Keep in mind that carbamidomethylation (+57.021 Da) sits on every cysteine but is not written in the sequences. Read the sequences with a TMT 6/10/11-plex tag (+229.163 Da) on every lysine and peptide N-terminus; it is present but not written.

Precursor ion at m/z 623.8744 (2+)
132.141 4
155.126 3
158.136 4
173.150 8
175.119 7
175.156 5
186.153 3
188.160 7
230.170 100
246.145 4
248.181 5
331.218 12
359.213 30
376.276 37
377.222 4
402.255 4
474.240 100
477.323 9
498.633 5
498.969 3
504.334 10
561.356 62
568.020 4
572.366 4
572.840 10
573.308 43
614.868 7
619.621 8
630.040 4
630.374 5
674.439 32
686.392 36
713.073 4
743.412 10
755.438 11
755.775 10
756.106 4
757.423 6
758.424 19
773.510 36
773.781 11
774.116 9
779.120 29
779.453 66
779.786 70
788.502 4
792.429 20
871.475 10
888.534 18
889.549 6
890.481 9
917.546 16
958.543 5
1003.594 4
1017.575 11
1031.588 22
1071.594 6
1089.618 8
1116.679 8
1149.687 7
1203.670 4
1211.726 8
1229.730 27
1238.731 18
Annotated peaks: cleaved tag = 230.170 | a1 = 331.218 | b1 = 359.213 | y1 = 376.276 | b2 = 474.240 | y2 = 504.334 | y3 = 561.356 | b3 = 573.308 | precursor-H2O 2+ = 614.868 | y4 = 674.439 | b4 = 686.392 | b5 = 743.412 | y5 = 773.510 | b6 = 871.475 | y6 = 888.534
Suggested sequence: EDVIGQK
Match probability: 99%
Close rivals: nothing close
Chemical formula: C49[13C]8H97N11[15N]2O17 | Monoisotopic mass: 1245.7334 Da | Mass error: +0.6 ppm | Explained intensity: 51% | Bonds covered: 6 of 6 | Protein's organism: Staphylococcus aureus | Stretches of unproven order: none

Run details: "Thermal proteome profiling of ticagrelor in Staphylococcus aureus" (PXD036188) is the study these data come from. The sample was obtained from Staphylococcus aureus. Enzyme: trypsin. Instrument used: Q Exactive.